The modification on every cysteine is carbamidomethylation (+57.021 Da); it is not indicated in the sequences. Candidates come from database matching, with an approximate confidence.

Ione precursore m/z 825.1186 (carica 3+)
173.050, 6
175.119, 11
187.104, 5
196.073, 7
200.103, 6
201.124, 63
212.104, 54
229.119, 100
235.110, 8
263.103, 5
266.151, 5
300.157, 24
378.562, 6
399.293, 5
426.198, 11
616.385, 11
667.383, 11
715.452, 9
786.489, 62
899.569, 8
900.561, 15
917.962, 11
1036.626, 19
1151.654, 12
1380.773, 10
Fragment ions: 175.119 y1, 200.103 internal-AQ, 201.124 a2, 212.104 internal-PN, 229.119 b2, 300.157 b3, 426.198 internal-EAQP, 616.385 y5, 667.383 internal-PNVDKL, 715.452 y6, 786.489 y7, 899.569 y8, 1036.626 y9, 1151.654 y10
Candidate peptides:
1. VEAQPNVDKLVEDHLAVQSLIR | 0.90
Error: +0.1 ppm; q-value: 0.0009; From protein: 2-oxoglutarate dehydrogenase complex component E1 (Ogdh, Q60597); Position in protein: 114-135; Observed mass: 2472.334 Da

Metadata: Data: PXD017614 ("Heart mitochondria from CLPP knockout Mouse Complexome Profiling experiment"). Derived from Mus musculus. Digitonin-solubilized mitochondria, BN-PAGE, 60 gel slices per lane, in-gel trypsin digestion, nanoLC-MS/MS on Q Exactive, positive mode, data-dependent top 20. The sample: material: heart mitochondria; extract: digitonin, BN-PAGE gel slices. Protein cleavage by trypsin. The mass spectrometer used for acquisition was Q Exactive. The peak lists were processed by MaxQuant, which moves fragments of known charge to their 1+ m/z.